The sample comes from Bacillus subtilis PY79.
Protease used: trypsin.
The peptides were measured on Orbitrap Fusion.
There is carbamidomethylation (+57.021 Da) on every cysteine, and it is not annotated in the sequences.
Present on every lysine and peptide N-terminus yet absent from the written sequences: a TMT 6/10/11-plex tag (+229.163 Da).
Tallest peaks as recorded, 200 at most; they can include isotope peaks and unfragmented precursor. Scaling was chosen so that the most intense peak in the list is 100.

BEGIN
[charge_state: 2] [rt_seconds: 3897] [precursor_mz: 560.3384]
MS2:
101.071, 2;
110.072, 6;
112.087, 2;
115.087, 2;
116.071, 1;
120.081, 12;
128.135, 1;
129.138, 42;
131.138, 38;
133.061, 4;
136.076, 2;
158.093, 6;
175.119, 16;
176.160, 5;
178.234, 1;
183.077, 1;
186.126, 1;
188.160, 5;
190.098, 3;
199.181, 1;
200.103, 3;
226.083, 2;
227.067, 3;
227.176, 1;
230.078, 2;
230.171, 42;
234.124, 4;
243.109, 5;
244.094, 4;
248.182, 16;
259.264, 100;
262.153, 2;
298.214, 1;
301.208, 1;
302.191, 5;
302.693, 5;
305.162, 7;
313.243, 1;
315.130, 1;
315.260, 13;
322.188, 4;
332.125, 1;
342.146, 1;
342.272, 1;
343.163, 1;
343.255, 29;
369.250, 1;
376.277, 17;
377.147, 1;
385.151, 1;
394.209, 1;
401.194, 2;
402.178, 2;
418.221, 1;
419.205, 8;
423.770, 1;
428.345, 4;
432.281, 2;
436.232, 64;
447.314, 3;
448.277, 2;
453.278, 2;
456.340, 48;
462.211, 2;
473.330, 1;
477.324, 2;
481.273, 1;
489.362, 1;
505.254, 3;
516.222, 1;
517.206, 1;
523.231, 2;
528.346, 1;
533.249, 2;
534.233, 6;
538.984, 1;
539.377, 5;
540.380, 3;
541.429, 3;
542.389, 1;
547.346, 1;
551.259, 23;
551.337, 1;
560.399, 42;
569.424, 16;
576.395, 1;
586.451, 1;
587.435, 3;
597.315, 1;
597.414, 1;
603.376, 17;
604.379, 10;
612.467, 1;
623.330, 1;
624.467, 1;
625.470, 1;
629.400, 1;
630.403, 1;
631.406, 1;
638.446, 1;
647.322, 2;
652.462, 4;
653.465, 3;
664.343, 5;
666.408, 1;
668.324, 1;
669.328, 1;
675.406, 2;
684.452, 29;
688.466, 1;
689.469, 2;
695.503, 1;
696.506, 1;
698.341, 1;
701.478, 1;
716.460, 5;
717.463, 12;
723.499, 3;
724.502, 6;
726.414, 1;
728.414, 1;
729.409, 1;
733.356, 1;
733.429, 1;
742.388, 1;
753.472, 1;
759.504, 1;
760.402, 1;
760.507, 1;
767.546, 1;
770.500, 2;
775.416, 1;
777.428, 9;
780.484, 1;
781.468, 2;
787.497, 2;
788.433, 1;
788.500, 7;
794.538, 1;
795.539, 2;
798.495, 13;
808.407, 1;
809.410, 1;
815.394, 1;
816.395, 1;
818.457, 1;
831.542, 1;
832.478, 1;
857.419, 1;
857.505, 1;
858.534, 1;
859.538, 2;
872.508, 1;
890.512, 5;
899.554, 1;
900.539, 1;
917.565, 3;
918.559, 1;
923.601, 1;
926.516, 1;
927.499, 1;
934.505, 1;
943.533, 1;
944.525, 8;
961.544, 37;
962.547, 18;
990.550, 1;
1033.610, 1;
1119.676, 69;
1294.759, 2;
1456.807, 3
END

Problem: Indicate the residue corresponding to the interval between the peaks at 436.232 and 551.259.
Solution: Gap 115.027: aspartate (D), residue mass 115.027.

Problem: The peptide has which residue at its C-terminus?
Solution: R (arginine).

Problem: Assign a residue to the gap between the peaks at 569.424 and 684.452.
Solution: Gap 115.028: aspartate (D), residue mass 115.027.

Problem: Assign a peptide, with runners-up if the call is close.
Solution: LLIDNFR (secure)

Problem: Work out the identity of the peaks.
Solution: 112.09 (imm R-NH3), 120.08 (imm F), 128.14 (reporter ion), 129.14 (reporter ion), 131.14 (reporter ion), 158.09 (y1-NH3), 175.12 (y1), 230.17 (cleaved tag), 305.16 (y2-NH3), 315.26 (a1), 322.19 (y2), 343.16 (IDN internal), 343.26 (b1), 377.15 (DNF internal), 418.22 (y3-H2O), 419.21 (y3-NH3), 428.35 (a2), 436.23 (y3), 456.34 (b2), 533.25 (y4-H2O), 534.23 (y4-NH3), 541.43 (a3), 551.26 (y4), 551.34 (precursor-H2O++), 569.42 (b3), 647.32 (y5-NH3), 664.34 (y5), 684.45 (b4), 760.40 (y6-NH3), 770.50 (a5), 777.43 (y6), 780.48 (b5-H2O), 781.47 (b5-NH3), 798.50 (b5), 1119.68 (precursor)

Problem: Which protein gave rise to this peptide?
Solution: Glucose-6-phosphate 1-dehydrogenase (zwf, P54547), residues 323 to 329.